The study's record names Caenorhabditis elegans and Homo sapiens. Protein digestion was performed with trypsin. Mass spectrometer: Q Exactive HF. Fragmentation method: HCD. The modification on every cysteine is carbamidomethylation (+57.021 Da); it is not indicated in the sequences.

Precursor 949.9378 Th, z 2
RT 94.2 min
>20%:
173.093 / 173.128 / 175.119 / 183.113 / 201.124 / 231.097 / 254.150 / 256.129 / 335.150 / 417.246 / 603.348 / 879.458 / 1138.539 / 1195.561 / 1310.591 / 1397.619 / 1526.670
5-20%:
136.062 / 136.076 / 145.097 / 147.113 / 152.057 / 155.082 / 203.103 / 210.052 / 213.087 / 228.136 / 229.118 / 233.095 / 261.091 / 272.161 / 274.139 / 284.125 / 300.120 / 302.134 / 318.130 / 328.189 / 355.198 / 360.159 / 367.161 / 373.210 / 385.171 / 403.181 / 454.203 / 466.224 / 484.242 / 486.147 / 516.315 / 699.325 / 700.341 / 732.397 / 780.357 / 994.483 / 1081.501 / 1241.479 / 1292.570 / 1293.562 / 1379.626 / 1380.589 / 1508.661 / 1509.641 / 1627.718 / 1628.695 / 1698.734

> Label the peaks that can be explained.
* 1397.619 = y13
* 1195.561 = y11
* 1310.591 = y12
* 183.113 = b2-18
* 603.348 = y5
* 254.150 = b3-18
* 879.458 = y7
* 201.124 = b2
* 417.246 = y3
* 1138.539 = y10
* 1526.670 = y14
* 173.128 = a2
* 173.093 = internal TA
* 256.129 = internal TAT-18
* 231.097 = internal TE
* 355.198 = b4-18
* 732.397 = y6
* 284.125 = internal ATE-18
* 373.210 = b4
* 1627.718 = y15
* 155.082 = internal TA-18
* 145.097 = internal TA-28
* 213.087 = internal TE-18
* 994.483 = y8
* 484.242 = b5-18
* 203.103 = internal TE-28
* 516.315 = y4
* 1698.734 = y16
* 403.181 = internal TATE
* 1508.661 = y14-18
* 274.139 = internal TAT
* 318.130 = internal TES
* 1509.641 = y14-17
* 272.161 = b3
* 1293.562 = y12-17
* 302.134 = internal ATE
* 1292.570 = y12-18
* 1380.589 = y13-17
* 300.120 = internal TES-18

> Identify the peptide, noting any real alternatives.
- VTATESN(deam)GGSDFESVRIE - 99%